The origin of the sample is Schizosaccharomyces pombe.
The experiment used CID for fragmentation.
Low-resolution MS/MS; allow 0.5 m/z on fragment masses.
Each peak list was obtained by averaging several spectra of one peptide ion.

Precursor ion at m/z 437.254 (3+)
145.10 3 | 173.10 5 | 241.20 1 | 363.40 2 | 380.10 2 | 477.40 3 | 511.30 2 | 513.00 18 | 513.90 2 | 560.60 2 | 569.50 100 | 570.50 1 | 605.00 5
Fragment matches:
y10++: 569.50
y9++: 513.00
b2: 173.10
y11++: 605.00
a2: 145.10
y8++: 477.40
y10-H2O++: 560.60
y4: 511.30
Top hit: TAIALDTILNHK
Confidence in the match: 99%
Modifications: none
Calculated monoisotopic mass: 1308.7402 Da
Matched intensity: 94%
Residues whose order the peaks leave open: L5-I8, L9-K12